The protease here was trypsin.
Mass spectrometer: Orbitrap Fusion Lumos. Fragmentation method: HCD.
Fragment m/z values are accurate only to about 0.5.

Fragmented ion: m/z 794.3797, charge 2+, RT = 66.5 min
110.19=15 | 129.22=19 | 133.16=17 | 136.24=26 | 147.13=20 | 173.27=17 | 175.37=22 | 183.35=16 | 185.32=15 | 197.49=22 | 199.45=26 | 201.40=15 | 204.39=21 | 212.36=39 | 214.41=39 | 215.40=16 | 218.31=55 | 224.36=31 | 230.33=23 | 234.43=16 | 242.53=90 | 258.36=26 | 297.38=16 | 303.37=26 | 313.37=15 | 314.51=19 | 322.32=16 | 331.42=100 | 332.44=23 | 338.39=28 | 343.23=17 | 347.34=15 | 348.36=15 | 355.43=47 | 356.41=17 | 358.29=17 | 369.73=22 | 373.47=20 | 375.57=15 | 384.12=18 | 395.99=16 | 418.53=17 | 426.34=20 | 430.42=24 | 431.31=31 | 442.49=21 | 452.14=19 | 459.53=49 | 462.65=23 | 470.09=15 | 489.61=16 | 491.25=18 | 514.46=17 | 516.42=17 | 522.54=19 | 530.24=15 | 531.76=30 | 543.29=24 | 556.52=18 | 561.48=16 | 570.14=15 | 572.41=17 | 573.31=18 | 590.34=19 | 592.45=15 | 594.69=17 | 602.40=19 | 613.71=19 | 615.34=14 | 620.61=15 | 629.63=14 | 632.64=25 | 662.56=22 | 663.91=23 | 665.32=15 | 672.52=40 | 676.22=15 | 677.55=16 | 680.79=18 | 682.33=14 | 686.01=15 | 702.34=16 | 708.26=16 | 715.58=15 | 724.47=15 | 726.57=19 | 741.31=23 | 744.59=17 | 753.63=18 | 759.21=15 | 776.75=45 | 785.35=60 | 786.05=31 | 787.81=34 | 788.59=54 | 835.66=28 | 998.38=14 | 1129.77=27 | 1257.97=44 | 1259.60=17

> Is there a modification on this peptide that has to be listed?
Yes, carbamidomethylation on C1.

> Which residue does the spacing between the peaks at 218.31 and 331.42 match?
Observed difference: 113.11. Matching residue: leucine or isoleucine (L/I). Residue mass: 113.08.

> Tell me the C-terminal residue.
Arginine, symbol R.

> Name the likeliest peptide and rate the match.
#1 C(cam)GIQMYYELGVVR (90%)

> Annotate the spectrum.
133.16,a1+
136.24,Imm-Y
175.37,y1+
218.31,b2+
303.37,a3+
313.37,b3-H2O+
331.42,b3+
355.43,y3-H2O+
356.41,y3-H2O+ M+1
373.47,y3+
418.53,y7++
430.42,y4+
442.49,b4-NH3+
459.53,b4+
572.41,b5-H2O+
573.31,b5-NH3+
590.34,b5+
629.63,y10++
672.52,y6+
753.63,b6+
785.35,prec-H2O++
835.66,y7+
1129.77,y9+
1257.97,y10+

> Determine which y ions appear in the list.
y1, y3, y4, y6, y7, y9 and y10.

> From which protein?
Rod cGMP-specific 3',5'-cyclic phosphodiesterase subunit beta (Pde6b, P23440), residues 519 to 531.

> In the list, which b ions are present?
b2, b3, b4, b5 and b6.